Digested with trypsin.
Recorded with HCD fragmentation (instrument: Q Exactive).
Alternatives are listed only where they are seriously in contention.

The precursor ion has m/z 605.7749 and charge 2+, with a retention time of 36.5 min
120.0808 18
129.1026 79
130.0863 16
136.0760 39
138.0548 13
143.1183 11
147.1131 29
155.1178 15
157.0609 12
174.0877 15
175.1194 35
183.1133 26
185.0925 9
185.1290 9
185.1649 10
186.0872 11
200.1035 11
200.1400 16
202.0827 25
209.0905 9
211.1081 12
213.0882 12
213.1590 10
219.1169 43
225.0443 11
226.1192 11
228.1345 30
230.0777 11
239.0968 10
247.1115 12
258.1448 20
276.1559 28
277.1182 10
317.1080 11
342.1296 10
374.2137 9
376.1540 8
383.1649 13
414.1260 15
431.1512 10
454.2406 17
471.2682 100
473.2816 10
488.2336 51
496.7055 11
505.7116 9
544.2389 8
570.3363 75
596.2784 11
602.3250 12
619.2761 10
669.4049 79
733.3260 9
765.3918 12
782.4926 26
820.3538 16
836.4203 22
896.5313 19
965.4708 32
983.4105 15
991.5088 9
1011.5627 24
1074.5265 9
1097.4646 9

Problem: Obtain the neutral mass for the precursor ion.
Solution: The value is 1209.535 Da, the product of (m/z − 1.00728) and 2.

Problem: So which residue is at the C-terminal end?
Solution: Lysine, written K.

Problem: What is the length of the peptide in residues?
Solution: A total of 10 residues.

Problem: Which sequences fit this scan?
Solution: INYSNMPEDK
Posterior probability: 90%
Runners-up: INYSNMPDEK 5%

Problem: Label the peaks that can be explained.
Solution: {"129.1026": "y1-H2O", "130.0863": "y1-NH3", "136.0760": "imm(Y)", "147.1131": "y1", "200.1400": "a2", "211.1081": "b2-NH3", "228.1345": "b2", "488.2336": "y4", "619.2761": "y5", "733.3260": "y6", "820.3538": "b7", "983.4105": "y8", "1097.4646": "y9"}